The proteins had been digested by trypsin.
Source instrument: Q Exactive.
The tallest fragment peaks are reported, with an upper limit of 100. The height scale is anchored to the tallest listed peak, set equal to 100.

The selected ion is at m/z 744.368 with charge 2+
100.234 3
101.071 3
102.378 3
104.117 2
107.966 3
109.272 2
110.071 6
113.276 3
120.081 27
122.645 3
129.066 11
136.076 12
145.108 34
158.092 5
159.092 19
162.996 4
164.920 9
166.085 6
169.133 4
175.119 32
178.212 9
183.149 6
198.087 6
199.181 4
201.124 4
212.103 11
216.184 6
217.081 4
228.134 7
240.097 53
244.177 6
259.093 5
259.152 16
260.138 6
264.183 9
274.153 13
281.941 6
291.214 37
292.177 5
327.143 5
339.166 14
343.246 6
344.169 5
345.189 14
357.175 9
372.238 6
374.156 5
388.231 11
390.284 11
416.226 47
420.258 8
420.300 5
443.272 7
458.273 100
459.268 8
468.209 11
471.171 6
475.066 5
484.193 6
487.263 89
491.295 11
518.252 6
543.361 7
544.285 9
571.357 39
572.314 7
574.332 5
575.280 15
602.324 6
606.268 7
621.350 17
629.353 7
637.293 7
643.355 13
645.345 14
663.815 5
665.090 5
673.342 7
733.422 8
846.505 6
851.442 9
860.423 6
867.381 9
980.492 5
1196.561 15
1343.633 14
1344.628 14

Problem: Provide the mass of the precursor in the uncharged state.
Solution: The m/z less the proton mass (1.00728), all multiplied by 2, is 1486.721 Da.

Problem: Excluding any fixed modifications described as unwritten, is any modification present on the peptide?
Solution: Affirmative: an iTRAQ 4-plex tag on the N-terminus.

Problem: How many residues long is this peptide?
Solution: Peptide length = 10 residues.

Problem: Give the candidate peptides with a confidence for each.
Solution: (+144.10)-FSEETEFLWR
Certainty: secure

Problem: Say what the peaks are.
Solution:
y1: 175.119
y4: 621.350
y6: 851.442
y7: 980.492
y9: 1196.561
b1: 292.177
b4: 637.293
b6: 867.381
y1-NH3: 158.092
y2-NH3: 344.169
a1: 264.183
Imm-F: 120.081
Imm-W: 159.092
tag ion: 145.108

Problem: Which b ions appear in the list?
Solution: b1, b4 and b6.